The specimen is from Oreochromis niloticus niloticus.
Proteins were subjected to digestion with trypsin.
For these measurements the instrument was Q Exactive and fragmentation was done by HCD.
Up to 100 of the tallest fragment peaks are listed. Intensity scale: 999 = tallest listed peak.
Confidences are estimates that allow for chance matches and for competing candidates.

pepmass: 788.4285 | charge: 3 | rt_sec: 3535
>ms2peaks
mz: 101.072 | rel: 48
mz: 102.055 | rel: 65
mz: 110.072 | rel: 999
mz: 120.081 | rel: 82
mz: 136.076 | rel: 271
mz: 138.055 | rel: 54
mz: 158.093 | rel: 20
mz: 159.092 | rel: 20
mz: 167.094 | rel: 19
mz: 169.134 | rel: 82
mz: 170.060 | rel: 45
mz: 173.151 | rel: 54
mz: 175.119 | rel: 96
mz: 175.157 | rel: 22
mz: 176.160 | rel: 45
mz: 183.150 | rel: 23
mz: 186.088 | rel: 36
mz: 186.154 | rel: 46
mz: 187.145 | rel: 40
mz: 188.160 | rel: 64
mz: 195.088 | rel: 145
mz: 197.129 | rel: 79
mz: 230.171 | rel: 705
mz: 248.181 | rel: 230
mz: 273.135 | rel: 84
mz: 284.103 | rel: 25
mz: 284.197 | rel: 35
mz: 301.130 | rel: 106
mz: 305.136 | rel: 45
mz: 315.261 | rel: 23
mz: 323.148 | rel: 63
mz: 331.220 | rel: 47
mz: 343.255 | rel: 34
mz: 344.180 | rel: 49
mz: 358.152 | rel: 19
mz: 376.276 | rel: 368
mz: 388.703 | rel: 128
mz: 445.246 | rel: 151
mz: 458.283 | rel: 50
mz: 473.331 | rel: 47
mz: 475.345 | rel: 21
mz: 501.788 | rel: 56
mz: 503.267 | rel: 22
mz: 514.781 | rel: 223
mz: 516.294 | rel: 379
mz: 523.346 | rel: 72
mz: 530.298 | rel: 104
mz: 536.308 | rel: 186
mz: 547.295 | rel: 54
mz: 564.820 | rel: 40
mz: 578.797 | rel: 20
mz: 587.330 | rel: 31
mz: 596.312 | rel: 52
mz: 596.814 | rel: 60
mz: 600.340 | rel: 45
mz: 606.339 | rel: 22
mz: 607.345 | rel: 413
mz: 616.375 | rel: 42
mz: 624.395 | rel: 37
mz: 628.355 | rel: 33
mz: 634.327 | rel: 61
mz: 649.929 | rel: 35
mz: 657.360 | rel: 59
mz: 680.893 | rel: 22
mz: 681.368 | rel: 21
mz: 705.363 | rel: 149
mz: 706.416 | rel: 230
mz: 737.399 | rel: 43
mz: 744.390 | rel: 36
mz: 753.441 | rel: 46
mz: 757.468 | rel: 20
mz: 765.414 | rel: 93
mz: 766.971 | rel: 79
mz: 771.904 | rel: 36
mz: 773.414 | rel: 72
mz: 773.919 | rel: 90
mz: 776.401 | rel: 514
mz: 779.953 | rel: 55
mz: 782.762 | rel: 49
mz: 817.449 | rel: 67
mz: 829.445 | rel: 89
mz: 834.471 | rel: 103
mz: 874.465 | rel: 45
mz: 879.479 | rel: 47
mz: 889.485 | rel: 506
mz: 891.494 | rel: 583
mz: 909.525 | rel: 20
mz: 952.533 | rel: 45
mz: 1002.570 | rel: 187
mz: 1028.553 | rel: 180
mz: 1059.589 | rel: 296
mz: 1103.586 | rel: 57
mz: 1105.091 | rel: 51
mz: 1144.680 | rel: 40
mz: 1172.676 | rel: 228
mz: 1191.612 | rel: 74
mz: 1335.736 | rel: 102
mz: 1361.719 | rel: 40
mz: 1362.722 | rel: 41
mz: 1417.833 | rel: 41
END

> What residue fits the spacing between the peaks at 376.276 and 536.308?
With a residue mass of 160.031, cysteine (C) with carbamidomethylation matches the gap of 160.032.

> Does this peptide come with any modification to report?
Yes; a TMT 6/10/11-plex tag on the N-terminus, carbamidomethylation on C17 and a TMT 6/10/11-plex tag on K18.

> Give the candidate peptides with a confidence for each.
1. (+229.16)-TSESAALIGLYHGQVAC(+57.02)K(+229.16) (prob. 90%)

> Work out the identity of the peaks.
- y1 +K(+229.16), 376.276
- y2 +C(+57.02), 536.308
- y3 +A, 607.345
- y4 +V, 706.416
- y5 +Q, 834.471
- y6 +G, 891.494
- y7 +H, 1028.553
- y7++, 514.781
- y8 +Y, 1191.612
- y8++, 596.312
- y10 +GL, 1361.719
- y10++, 681.368
- y15+++, 606.339
- b1 +(+229.16)-T, 331.220
- b3 +SE, 547.295
- b4 +S, 634.327
- b5 +A, 705.363
- b6 +A, 776.401
- b7 +L, 889.485
- b8 +I, 1002.570
- b9 +G, 1059.589
- b10 +L, 1172.676
- b11 +Y, 1335.736
- b13++ +HG, 765.414
- b14++ +Q, 829.445
- y5-NH3, 817.449
- y6-NH3, 874.465
- a10, 1144.680
- parent-NH3+++, 782.762
- int. GQ-CO, 158.093
- int. HG-CO, 167.094
- int. GQ, 186.088
- int. HG, 195.088
- int. YH-CO, 273.135
- int. LIG, 284.197
- int. YH, 301.130
- int. HGQ, 323.148
- int. YHG, 358.152
- imm. Q, 101.072
- imm. E, 102.055
- imm. H, 110.072
- imm. Y, 136.076
- whole tag, 230.171
- y8++ isotope, 596.814
- y10 isotope, 1362.722